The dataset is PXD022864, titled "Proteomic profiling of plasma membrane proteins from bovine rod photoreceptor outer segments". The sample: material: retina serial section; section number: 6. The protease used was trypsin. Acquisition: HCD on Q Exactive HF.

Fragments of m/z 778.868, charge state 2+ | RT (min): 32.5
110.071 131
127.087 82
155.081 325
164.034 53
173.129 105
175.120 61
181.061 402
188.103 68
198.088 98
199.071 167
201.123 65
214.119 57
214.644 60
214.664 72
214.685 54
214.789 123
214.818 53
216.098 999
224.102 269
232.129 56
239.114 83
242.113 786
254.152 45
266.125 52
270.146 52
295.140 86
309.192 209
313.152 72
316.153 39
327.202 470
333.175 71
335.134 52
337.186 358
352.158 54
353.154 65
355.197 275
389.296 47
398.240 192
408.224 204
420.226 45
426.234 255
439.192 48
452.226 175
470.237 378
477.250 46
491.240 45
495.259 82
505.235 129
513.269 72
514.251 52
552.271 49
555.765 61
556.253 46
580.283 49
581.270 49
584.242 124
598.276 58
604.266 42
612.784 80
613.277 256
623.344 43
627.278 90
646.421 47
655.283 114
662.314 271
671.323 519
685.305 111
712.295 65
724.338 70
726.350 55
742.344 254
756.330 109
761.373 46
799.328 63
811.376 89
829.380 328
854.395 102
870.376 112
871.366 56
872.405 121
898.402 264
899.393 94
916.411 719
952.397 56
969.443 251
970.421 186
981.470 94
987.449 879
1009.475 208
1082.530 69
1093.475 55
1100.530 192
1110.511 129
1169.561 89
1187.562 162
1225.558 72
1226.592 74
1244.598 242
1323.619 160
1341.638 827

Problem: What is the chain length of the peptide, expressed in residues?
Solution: Number of residues: 16.

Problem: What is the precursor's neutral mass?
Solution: 1555.721 Da, the result of (m/z minus 1.00728) times 2.

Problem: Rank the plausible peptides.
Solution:
1. SQPGSIASSGSQHTNV | confident

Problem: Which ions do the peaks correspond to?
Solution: y2 = 232.129, y3 = 333.175, y4 = 470.237, y7 = 742.344, y8 = 829.380, y9 = 916.411, y10 = 987.449, y11 = 1100.530, y12 = 1187.562, y13 = 1244.598, y14 = 1341.638, y14^2+ = 671.323, b2 = 216.098, b3 = 313.152, b10 = 872.405, b13^2+ = 612.784, y2-18 = 214.119, y3-17 = 316.153, y4-18 = 452.226, y5-18 = 580.283, y5-17 = 581.270, y7-18 = 724.338, y8-18 = 811.376, y9-18 = 898.402, y9-17 = 899.393, y10-18 = 969.443, y10-17 = 970.421, y11-18 = 1082.530, y12-18 = 1169.561, y14-18 = 1323.619, y14-18^2+ = 662.314, y15-18^2+ = 726.350, b2-18 = 198.088, b2-17 = 199.071, b3-18 = 295.140, b4-18 = 352.158, b5-18 = 439.192, b6-18 = 552.271, b10-18 = 854.395, b13-17^2+ = 604.266, a2 = 188.103, PG-28 internal = 127.087, PG internal = 155.081, SI-28 internal = 173.129, SI internal = 201.123, PGS-18 internal = 224.102, HT internal = 239.114, PGS internal = 242.113, QH internal = 266.125, PGSI internal = 355.197, PGSIA internal = 426.234, PGSIAS internal = 513.269, immonium H = 110.071

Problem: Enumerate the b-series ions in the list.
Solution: b2, b3, b10 and b13.

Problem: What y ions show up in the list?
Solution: y2, y3, y4, y7, y8, y9, y10, y11, y12, y13 and y14.

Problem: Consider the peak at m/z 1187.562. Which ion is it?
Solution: Peak m/z 1187.562 -> y12: the last 12 residues (SIASSGSQHTNV), charge 1+.